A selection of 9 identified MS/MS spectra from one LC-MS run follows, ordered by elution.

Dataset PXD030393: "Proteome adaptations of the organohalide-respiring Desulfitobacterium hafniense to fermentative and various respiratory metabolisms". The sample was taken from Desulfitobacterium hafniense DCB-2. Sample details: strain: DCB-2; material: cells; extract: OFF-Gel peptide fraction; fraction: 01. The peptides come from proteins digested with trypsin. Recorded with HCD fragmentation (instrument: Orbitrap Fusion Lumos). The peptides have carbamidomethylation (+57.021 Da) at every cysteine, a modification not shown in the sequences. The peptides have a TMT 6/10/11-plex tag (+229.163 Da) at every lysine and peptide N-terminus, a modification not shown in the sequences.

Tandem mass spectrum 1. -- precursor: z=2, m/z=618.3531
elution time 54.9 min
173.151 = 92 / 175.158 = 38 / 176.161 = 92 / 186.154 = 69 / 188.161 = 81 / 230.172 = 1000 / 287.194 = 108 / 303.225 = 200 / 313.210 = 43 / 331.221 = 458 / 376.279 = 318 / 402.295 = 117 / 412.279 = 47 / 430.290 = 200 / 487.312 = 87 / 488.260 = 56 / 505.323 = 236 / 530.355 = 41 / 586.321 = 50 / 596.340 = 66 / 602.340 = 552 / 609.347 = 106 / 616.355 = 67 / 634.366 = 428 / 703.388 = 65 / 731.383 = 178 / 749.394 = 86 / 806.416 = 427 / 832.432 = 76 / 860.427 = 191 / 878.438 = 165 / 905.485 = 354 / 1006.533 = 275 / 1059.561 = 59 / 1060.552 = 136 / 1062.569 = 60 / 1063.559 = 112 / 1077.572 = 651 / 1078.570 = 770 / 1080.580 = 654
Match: TVGDEQ[Deamidated]K
Reliability: 99%
Assigned peaks: intact tag = 230.172, a1 = 303.225, b1 = 331.221, y1 = 376.279, a2 = 402.295, b2-H2O = 412.279, b2 = 430.290, b3 = 487.312, y2 = 505.323, b4 = 602.340, parent-H2O^2 = 609.347, y3-H2O = 616.355, y3 = 634.366, a5 = 703.388, b5 = 731.383, y4 = 749.394, y5 = 806.416, a6 = 832.432, b6 = 860.427, y6 = 905.485

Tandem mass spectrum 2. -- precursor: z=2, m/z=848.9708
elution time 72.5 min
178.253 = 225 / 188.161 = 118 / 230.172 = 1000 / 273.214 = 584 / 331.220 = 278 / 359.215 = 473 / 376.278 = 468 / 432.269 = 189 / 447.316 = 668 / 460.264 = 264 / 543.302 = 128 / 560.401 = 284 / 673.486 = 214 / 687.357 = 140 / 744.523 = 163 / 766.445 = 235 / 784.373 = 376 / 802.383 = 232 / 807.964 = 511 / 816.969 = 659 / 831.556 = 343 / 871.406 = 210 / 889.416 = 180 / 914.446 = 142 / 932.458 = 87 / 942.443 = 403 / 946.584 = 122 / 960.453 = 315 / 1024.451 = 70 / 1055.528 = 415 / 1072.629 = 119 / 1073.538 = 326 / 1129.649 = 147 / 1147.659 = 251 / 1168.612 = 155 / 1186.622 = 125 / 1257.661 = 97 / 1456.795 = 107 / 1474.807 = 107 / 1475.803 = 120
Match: ETM[Dioxidation]QDSALIAK
Reliability: 90%
Assigned peaks: intact tag = 230.172, a1 = 331.220, b1 = 359.215, y1 = 376.278, a2 = 432.269, y2 = 447.316, b2 = 460.264, y3 = 560.401, y4 = 673.486, y5 = 744.523, y6 = 831.556, y7 = 946.584, b7 = 1024.451

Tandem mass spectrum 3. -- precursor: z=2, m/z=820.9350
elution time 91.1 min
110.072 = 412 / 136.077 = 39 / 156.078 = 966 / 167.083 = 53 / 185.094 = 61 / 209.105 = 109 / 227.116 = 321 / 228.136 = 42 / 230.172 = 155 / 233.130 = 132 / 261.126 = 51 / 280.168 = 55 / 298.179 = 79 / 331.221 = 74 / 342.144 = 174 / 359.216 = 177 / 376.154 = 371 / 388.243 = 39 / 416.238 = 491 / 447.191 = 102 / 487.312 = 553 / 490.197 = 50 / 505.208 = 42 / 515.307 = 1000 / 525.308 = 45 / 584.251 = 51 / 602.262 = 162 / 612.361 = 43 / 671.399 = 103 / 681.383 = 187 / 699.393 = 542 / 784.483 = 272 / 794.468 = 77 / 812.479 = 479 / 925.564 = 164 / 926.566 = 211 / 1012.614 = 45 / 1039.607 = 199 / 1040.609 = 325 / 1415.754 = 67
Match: EGVPSIINPYDAH
Reliability: 99%
Assigned peaks: immonium H = 110.072, immonium Y = 136.077, y1 = 156.078, PS-H2O internal = 167.083, PS internal = 185.094, y2-H2O = 209.105, y2 = 227.116, IN internal = 228.136, intact tag = 230.172, PY-CO internal = 233.130, PY internal = 261.126, PSI-H2O internal = 280.168, PSI internal = 298.179, a1 = 331.221, y3 = 342.144, b1 = 359.216, PYD internal = 376.154, a2 = 388.243, b2 = 416.238, PYDA internal = 447.191, a3 = 487.312, NPYD internal = 490.197, y4 = 505.208, b3 = 515.307, PSIIN internal = 525.308, y5-H2O = 584.251, y5 = 602.262, b4 = 612.361, a5 = 671.399, b5-H2O = 681.383, b5 = 699.393, a6 = 784.483, b6-H2O = 794.468, b6 = 812.479, b7 = 925.564, b8 = 1039.607

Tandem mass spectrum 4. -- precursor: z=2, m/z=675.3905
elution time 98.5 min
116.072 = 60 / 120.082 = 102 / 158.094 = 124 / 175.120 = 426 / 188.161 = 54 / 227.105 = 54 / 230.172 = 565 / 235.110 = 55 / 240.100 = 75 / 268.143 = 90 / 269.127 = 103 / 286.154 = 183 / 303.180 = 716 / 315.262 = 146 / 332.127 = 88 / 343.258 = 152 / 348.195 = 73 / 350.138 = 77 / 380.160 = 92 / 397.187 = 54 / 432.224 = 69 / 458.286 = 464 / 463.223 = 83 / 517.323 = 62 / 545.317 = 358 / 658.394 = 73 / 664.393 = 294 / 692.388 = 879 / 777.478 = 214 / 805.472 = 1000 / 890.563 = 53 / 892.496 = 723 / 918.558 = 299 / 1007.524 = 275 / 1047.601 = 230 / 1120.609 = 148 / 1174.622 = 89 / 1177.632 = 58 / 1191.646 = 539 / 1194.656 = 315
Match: LDSFLIEQR
Reliability: 99%
Assigned peaks: immonium F = 120.082, y1-NH3 = 158.094, y1 = 175.120, intact tag = 230.172, SF internal = 235.110, y2-NH3 = 286.154, y2 = 303.180, a1 = 315.262, DSF-H2O internal = 332.127, b1 = 343.258, SFL internal = 348.195, DSF internal = 350.138, y3 = 432.224, b2 = 458.286, DSFL internal = 463.223, a3 = 517.323, b3 = 545.317, y5 = 658.394, a4 = 664.393, b4 = 692.388, a5 = 777.478, b5 = 805.472, a6 = 890.563, y7 = 892.496, b6 = 918.558, y8 = 1007.524, b7 = 1047.601

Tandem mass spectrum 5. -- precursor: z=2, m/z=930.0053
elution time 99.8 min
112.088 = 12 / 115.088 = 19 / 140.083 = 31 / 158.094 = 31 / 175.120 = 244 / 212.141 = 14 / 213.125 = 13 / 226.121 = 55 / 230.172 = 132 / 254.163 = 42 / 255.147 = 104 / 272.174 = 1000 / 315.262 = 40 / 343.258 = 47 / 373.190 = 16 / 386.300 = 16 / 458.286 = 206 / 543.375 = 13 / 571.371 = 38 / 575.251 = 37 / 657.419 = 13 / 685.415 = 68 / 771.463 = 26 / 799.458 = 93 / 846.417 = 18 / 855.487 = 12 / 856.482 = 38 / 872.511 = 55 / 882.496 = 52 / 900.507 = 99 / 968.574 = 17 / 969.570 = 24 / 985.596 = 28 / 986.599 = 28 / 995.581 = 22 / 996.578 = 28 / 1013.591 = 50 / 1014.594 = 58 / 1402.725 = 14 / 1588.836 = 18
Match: LDLNNTLPQFSDPR
Reliability: 99%
Assigned peaks: immonium R-NH3 = 112.088, y1-NH3 = 158.094, y1 = 175.120, PQ internal = 226.121, intact tag = 230.172, y2-H2O = 254.163, y2-NH3 = 255.147, y2 = 272.174, a1 = 315.262, b1 = 343.258, PQF internal = 373.190, b2 = 458.286, a3 = 543.375, b3 = 571.371, PQFSD internal = 575.251, a4 = 657.419, b4 = 685.415, a5 = 771.463, b5 = 799.458, y7 = 846.417, a6 = 872.511, b6-H2O = 882.496, b6 = 900.507, a7 = 985.596, a7 M+1 = 986.599, b7-H2O = 995.581, b7 = 1013.591, b7 M+1 = 1014.594

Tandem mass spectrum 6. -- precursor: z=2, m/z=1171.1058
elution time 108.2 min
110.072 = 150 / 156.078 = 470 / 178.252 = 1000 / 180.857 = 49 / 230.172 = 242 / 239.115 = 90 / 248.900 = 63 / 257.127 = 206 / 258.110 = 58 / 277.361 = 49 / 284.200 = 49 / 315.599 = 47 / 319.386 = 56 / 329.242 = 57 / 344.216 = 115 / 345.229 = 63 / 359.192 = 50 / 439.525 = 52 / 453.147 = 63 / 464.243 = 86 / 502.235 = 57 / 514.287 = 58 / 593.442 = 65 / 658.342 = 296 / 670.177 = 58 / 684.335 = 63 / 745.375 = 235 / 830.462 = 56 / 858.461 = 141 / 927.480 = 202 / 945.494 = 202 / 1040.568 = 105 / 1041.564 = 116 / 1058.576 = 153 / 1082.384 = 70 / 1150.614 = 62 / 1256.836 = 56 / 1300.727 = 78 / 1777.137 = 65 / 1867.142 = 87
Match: NAQDSISLIQTAEGALNETH
Reliability: 90%
Assigned peaks: immonium H = 110.072, y1 = 156.078, intact tag = 230.172, y2-H2O = 239.115, y2 = 257.127, AEG internal = 258.110, b1 = 344.216, b4 = 658.342, y6 = 684.335, b5 = 745.375, a6 = 830.462, b6 = 858.461, b7-H2O = 927.480, b7 = 945.494, b8-H2O = 1040.568, b8-H2O M+1 = 1041.564, b8 = 1058.576

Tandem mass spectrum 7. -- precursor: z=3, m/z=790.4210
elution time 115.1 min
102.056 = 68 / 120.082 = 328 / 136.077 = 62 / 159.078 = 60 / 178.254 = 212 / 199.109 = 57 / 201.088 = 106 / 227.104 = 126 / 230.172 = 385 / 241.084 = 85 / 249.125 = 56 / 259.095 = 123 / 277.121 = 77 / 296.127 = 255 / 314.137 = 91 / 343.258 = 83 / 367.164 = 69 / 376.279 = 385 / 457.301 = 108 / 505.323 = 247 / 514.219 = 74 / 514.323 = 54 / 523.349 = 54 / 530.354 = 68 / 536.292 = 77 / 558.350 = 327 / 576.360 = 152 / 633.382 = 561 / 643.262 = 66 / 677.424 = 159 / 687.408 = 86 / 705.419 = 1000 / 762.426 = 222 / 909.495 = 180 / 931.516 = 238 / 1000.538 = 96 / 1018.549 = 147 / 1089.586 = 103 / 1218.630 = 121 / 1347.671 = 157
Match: INTFPESAEELFEGAEK
Reliability: 99%
Assigned peaks: immonium E = 102.056, immonium F = 120.082, SA internal = 159.078, PE-CO internal = 199.109, AE internal = 201.088, PE internal = 227.104, intact tag = 230.172, EE-H2O internal = 241.084, TF internal = 249.125, EE internal = 259.095, FE internal = 277.121, PES-H2O internal = 296.127, PES internal = 314.137, b1 = 343.258, y1 = 376.279, b2 = 457.301, y2 = 505.323, PESAE internal = 514.219, a3 = 530.354, b3 = 558.350, y3 = 576.360, y4 = 633.382, PESAEE internal = 643.262, a4 = 677.424, b4-H2O = 687.408, b4 = 705.419, y5 = 762.426, y6 = 909.495, b6 = 931.516, b7-H2O = 1000.538, b7 = 1018.549, b8 = 1089.586, b9 = 1218.630, b10 = 1347.671

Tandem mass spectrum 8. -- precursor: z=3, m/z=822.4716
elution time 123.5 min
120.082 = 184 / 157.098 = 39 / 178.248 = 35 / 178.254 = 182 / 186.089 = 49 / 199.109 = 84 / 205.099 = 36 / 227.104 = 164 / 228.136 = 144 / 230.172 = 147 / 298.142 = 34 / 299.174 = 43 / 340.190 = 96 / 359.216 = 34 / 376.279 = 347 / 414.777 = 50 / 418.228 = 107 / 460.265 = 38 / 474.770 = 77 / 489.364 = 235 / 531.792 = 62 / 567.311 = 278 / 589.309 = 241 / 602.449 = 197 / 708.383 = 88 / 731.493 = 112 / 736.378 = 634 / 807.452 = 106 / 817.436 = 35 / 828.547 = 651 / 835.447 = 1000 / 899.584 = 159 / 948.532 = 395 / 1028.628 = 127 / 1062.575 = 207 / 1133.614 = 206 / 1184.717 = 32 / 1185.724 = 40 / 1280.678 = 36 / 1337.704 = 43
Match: ETEFVLNAFGVEAPELLK isolated at M+1
Reliability: 99%
Assigned peaks: immonium F = 120.082, GV internal = 157.098, NA internal = 186.089, PE-CO internal = 199.109, FG internal = 205.099, PE internal = 227.104, LN internal = 228.136, intact tag = 230.172, EAP internal = 298.142, LNA internal = 299.174, PEL internal = 340.190, b1 = 359.216, y1 = 376.279, y5^2 = 414.777, b2 = 460.265, y2 = 489.364, b3 = 589.309, y3 = 602.449, a4 = 708.383, y4 = 731.493, b4 = 736.378, a5 = 807.452, b5-H2O = 817.436, y5 = 828.547, b5 = 835.447, y6 = 899.584, b6 = 948.532, y7 = 1028.628, b7 = 1062.575, b8 = 1133.614, y9 = 1184.717, y9 M+1 = 1185.724, b9 = 1280.678, b10 = 1337.704

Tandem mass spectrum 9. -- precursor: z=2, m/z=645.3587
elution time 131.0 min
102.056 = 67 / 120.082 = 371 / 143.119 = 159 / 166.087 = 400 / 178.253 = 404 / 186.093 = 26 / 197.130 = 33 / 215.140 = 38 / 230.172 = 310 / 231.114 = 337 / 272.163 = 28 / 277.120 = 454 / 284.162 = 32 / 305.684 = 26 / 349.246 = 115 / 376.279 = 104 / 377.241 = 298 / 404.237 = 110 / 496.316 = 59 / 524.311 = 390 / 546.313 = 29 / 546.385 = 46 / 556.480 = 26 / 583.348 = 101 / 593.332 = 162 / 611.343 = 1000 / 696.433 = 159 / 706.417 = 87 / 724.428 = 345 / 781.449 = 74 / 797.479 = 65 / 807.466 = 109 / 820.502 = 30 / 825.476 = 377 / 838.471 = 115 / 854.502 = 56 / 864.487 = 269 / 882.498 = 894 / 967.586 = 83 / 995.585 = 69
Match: FFSLTGIEF
Reliability: 99%
Assigned peaks: immonium E = 102.056, immonium F = 120.082, y1 = 166.087, LT-H2O internal = 197.130, LT internal = 215.140, intact tag = 230.172, LTG internal = 272.163, y2-H2O = 277.120, a1 = 349.246, b1 = 377.241, a2 = 496.316, b2 = 524.311, a3 = 583.348, b3-H2O = 593.332, b3 = 611.343, a4 = 696.433, b4-H2O = 706.417, b4 = 724.428, a5 = 797.479, b5-H2O = 807.466, b5 = 825.476, a6 = 854.502, b6-H2O = 864.487, b6 = 882.498, a7 = 967.586, b7 = 995.585